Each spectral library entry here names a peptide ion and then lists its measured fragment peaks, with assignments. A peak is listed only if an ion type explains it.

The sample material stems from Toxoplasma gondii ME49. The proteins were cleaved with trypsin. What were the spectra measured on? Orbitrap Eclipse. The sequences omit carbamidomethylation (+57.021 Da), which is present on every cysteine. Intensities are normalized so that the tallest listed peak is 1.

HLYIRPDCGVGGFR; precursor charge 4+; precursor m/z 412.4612
1. (110.070 0.360) "imm. H"
2. (120.080 0.308) "imm. F"
3. (136.075 0.071) "imm. Y"
4. (158.092 0.069) "y1-NH3"
5. (175.118 0.202) "y1"
6. (223.155 0.326) "a2"
7. (251.150 0.313) "b2"
8. (305.160 0.071) "y2-NH3"
9. (322.187 0.142) "y2"
10. (342.203 0.048) "b5(2+)"
11. (379.207 0.083) "y3"
12. (396.202 0.077) "b3-H2O"
13. (419.203 0.086) "y4-NH3"
14. (436.230 1.000) "y4"
15. (448.242 0.281) "b7(2+)"
16. (528.260 0.147) "b8(2+)"
17. (556.769 0.168) "b9(2+)"
How sure: high, 99%

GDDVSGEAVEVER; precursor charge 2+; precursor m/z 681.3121
1. (145.061 0.025) "a2"
2. (173.056 0.067) "b2"
3. (175.119 0.104) "y1"
4. (187.108 0.109) "VS internal"
5. (270.072 0.027) "b3-H2O"
6. (274.103 0.023) "SGE internal"
7. (284.124 0.024) "DVS-H2O internal"
8. (288.083 0.331) "b3"
9. (302.136 0.019) "DVS internal"
10. (304.161 0.031) "y2"
11. (359.156 0.071) "a4"
12. (387.151 0.037) "b4"
13. (403.231 0.053) "y3"
14. (474.181 0.021) "b5"
15. (532.274 0.088) "y4"
16. (631.344 0.108) "y5"
17. (702.381 0.206) "y6"
18. (831.423 0.091) "y7"
19. (888.445 0.380) "y8"
20. (957.465 0.061) "y9-H2O"
21. (975.479 1.000) "y9"
22. (1074.547 0.052) "y10"
How sure: high, 99%